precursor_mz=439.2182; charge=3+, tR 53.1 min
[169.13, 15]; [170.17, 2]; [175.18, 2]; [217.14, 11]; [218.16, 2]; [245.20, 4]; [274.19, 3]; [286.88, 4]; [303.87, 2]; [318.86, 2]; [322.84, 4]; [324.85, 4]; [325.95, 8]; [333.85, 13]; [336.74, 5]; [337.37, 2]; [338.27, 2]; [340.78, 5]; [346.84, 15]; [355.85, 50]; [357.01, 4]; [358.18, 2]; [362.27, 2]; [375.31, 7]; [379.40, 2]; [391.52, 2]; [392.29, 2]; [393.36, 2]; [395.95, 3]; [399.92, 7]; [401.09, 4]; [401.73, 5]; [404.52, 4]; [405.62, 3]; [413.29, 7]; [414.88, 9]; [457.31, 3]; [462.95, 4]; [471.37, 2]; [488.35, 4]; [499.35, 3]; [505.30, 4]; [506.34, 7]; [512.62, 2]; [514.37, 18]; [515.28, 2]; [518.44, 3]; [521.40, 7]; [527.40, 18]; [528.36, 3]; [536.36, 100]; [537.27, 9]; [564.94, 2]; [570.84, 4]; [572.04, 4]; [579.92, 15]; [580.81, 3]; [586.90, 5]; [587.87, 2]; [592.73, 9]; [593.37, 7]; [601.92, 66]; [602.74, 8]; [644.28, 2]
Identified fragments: {"y(1) +R": 175.18, "y(2) +V": 274.19, "y(3) +T": 375.31, "y(4) +L": 488.35, "y(9)++": 536.36, "y(10)++ +M": 601.92, "b(2) +IM": 245.20, "b(5) +FVD(+37.95)": 644.28, "b(7)++ +PS": 414.88, "y(9)-H2O++": 527.40, "y(10)-H2O++": 592.73, "a(2)": 217.14}
Matches:
#1 IMFVDPSLTVR with a calcium ion in place of two protons (+37.947 Da); the site is not settled	fairly confident, 90%

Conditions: The sample derives from Homo sapiens. Experimental condition: strain: T47D; material: cell lysate pull-down eluate; medium: DMEM high glucose with 10% fetal bovine serum. enzyme=trypsin. Spectra were recorded on LTQ Orbitrap Velos using CID fragmentation. Fragment masses are of low resolution, good to about 0.5 m/z.